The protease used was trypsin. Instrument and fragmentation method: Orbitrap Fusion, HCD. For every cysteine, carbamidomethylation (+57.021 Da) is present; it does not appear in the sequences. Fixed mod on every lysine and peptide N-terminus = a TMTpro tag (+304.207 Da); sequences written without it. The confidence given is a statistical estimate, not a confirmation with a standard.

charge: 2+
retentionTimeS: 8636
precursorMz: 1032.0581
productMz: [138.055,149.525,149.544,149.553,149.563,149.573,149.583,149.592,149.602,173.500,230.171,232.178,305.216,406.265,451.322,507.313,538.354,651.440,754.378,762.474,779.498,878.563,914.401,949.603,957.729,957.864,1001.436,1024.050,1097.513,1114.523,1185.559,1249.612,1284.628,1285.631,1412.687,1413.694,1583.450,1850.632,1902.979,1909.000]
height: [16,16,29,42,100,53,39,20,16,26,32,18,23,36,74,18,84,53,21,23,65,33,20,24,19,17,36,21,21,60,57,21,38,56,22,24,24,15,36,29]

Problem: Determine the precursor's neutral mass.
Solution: First m/z − 1.00728, then × 2: 2062.102 Da.

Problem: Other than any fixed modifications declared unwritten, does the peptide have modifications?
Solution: No modifications to list.

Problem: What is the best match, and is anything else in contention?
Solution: {"TTCSCSLAVQLSK": 0.99}

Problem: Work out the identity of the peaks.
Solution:
451.322,y1
538.354,y2
651.440,y3
779.498,y4
878.563,y5
949.603,y6
406.265,b1
507.313,b2
754.378,b4
914.401,b5
1001.436,b6
1114.523,b7
1185.559,b8
1284.628,b9
1412.687,b10
762.474,y4-17
305.216,intact tag
1285.631,b9 isotope
1413.694,b10 isotope

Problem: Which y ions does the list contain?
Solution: y1, y2, y3, y4, y5 and y6.